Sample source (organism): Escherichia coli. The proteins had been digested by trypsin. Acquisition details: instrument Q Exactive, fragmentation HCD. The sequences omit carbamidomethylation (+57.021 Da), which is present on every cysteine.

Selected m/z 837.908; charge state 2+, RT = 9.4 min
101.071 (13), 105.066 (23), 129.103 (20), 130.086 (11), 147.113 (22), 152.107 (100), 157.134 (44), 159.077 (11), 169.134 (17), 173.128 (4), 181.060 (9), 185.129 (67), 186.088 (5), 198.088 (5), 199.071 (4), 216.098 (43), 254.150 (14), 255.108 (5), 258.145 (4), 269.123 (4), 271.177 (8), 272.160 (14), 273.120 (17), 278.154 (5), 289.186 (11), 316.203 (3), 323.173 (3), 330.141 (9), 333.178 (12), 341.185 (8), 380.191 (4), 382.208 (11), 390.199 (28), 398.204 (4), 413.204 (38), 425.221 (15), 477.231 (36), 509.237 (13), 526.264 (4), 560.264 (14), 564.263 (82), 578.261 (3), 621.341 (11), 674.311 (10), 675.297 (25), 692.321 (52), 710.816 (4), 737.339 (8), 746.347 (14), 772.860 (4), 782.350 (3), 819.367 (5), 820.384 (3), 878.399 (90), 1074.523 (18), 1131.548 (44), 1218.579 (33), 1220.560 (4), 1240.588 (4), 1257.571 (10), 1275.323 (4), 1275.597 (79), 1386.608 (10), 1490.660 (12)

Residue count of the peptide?
Residues: 16.

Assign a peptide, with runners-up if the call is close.
LASQGSGK[+68.0262]WQSSGGEK
Probability correct: 0.99

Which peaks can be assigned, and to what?
101.071 (imm Q), 129.103 (y1-18), 130.086 (y1-17), 147.113 (y1), 157.134 (a2), 159.077 (int(AS)), 185.129 (b2), 186.088 (int(QG)), 198.088 (int(SQ-18)), 216.098 (int(SQ)), 254.150 (b3-18), 255.108 (int(SQG-18)), 258.145 (y2-18), 272.160 (b3), 273.120 (int(SQG)), 323.173 (int(SGK[+68.0262]-18)), 330.141 (int(QGSG)), 333.178 (y3), 341.185 (int(SGK[+68.0262])), 382.208 (b4-18), 390.199 (y4), 398.204 (int(GSGK[+68.0262])), 477.231 (y5), 526.264 (b6-18), 564.263 (y6), 674.311 (y7-18), 675.297 (y7-17), 692.321 (y7), 737.339 (y14-17^2), 772.860 (y15-17^2), 878.399 (y8), 1074.523 (y9), 1131.548 (y10), 1218.579 (y11), 1275.597 (y12)

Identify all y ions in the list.
y1, y3, y4, y5, y6, y7, y8, y9, y10, y11 and y12.

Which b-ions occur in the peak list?
b2 and b3.